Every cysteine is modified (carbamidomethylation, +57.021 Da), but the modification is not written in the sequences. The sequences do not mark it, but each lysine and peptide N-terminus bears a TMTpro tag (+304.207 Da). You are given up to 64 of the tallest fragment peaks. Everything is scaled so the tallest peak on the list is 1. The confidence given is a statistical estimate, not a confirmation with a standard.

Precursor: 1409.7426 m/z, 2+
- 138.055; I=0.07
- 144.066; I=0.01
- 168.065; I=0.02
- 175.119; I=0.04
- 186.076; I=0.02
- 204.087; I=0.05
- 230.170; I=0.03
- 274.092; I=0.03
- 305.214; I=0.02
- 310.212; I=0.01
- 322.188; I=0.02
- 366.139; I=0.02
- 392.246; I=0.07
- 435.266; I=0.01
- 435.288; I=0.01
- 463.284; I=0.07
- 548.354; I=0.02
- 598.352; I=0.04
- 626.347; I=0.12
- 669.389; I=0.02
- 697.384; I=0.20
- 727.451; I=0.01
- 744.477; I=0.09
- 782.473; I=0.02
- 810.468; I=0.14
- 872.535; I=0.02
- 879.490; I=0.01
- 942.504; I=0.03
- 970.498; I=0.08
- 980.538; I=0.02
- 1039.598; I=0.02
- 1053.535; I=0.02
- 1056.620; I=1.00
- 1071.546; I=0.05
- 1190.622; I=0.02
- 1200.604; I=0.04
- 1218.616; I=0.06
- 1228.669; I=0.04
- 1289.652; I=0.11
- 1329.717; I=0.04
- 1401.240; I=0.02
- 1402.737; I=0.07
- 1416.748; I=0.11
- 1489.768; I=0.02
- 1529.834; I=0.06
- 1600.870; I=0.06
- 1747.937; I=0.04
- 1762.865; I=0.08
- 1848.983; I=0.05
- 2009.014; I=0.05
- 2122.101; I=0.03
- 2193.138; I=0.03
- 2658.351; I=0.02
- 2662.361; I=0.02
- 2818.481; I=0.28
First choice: SAYALCTFALSTGDPSQPVLLFR
Estimated confidence: near certain, 99%
Not ruled out: -
Formula: C122[13C]7H201N29[15N]2O37S; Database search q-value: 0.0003; Protein's organism: Rattus norvegicus; Observed mass: 2817.471 Da; Order not shown by the fragments: G13-D14, P15-S16, P18-V19
Peak identities:
- 138.055; I=0.07 "?"
- 144.066; I=0.01 "?"
- 168.065; I=0.02 "?"
- 175.119; I=0.04 "y1+"
- 186.076; I=0.02 "?"
- 204.087; I=0.05 "?"
- 230.170; I=0.03 "?"
- 274.092; I=0.03 "?"
- 305.214; I=0.02 "whole tag"
- 310.212; I=0.01 "internal-PVL"
- 322.188; I=0.02 "y2+"
- 366.139; I=0.02 "?"
- 392.246; I=0.07 "b1+"
- 435.266; I=0.01 "y3+"
- 435.288; I=0.01 "a2+"
- 463.284; I=0.07 "b2+"
- 548.354; I=0.02 "y4+"
- 598.352; I=0.04 "a3+"
- 626.347; I=0.12 "b3+"
- 669.389; I=0.02 "a4+"
- 697.384; I=0.20 "b4+"
- 727.451; I=0.01 "y6-NH3+"
- 744.477; I=0.09 "y6+"
- 782.473; I=0.02 "a5+"
- 810.468; I=0.14 "b5+"
- 872.535; I=0.02 "y7+"
- 879.490; I=0.01 "?"
- 942.504; I=0.03 "a6+"
- 970.498; I=0.08 "b6+"
- 980.538; I=0.02 "?"
- 1039.598; I=0.02 "y9-NH3+"
- 1053.535; I=0.02 "b7-H2O+"
- 1056.620; I=1.00 "y9+"
- 1071.546; I=0.05 "b7+"
- 1190.622; I=0.02 "a8+"
- 1200.604; I=0.04 "b8-H2O+"
- 1218.616; I=0.06 "b8+"
- 1228.669; I=0.04 "y11+"
- 1289.652; I=0.11 "b9+"
- 1329.717; I=0.04 "y12+"
- 1401.240; I=0.02 "parent-NH3++"
- 1402.737; I=0.07 "b10+"
- 1416.748; I=0.11 "y13+"
- 1489.768; I=0.02 "b11+"
- 1529.834; I=0.06 "y14+"
- 1600.870; I=0.06 "y15+"
- 1747.937; I=0.04 "y16+"
- 1762.865; I=0.08 "b14+"
- 1848.983; I=0.05 "y17+"
- 2009.014; I=0.05 "y18+"
- 2122.101; I=0.03 "y19+"
- 2193.138; I=0.03 "y20+"
- 2658.351; I=0.02 "?"
- 2662.361; I=0.02 "?"
- 2818.481; I=0.28 "parent+"

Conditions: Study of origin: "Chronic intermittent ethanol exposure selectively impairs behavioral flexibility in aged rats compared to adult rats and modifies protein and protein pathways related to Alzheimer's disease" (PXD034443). Sample from Rattus norvegicus. The sample was digested using trypsin. Run on Q Exactive HF.